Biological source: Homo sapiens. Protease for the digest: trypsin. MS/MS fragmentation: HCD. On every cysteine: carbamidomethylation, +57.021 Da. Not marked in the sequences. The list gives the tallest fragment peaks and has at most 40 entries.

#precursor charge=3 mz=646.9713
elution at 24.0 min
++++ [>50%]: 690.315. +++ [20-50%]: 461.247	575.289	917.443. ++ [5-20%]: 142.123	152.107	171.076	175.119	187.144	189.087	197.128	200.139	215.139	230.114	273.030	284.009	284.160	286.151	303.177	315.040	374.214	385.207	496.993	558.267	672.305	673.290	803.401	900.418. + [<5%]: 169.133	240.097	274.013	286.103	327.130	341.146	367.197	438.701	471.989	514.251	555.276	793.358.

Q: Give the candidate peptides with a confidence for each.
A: LTSTSTSDTQNIN[+0.9840]NSAQR
Assignment confidence: highly likely, 95%
Runners-up: none in contention

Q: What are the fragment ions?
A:
690.315	y6+
575.289	y5+
917.443	y8+
461.247	y4+
187.144	a2+
803.401	y7+
215.139	b2+
673.290	y6-NH3+
374.214	y3+
175.119	y1+
558.267	y5-NH3+
303.177	y2+
672.305	y6-H2O+
171.076	internal TS-H2O
900.418	y8-NH3+
197.128	b2-H2O+
284.160	b3-H2O+
385.207	b4-H2O+
189.087	internal TS
286.151	y2-NH3+
230.114	internal TQ
514.251	y9-H2O++
793.358	b8+

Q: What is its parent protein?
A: Fibroblast growth factor receptor substrate 2 (FRS2, Q8WU20), residues 325 to 342.